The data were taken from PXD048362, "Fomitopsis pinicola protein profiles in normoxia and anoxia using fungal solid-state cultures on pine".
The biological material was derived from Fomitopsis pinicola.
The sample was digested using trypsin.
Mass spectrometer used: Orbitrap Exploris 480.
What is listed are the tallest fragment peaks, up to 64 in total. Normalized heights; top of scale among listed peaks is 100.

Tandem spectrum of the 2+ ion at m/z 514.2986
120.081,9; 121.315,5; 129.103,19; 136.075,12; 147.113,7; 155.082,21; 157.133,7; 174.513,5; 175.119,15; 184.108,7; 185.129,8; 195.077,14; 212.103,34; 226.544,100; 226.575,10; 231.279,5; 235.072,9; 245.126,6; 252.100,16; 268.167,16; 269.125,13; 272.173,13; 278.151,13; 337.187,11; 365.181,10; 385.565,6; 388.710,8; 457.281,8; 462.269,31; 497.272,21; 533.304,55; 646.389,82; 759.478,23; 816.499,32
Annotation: 175.119 -> y1+ +R; 462.269 -> y4+ +LSS; 533.304 -> y5+ +A; 646.389 -> y6+ +L; 759.478 -> y7+ +I; 816.499 -> y8+ +G; 457.281 -> y9++ +P; 212.103 -> b2+ +NP; 269.125 -> b3+ +G; 245.126 -> y2-NH3+; 195.077 -> b2-NH3+; 252.100 -> b3-NH3+; 365.181 -> b4-NH3+; 184.108 -> a2+; 155.082 -> internal-PG; 157.133 -> internal-LA-CO; 185.129 -> internal-LA; 268.167 -> internal-PGI
ID: NPGILALSSR
How sure: 99%
Modified residues: none
Precursor error: +0.4 ppm
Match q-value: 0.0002
Observed mass: 1026.583 Da
Order not fixed by the main ion series: L7-S9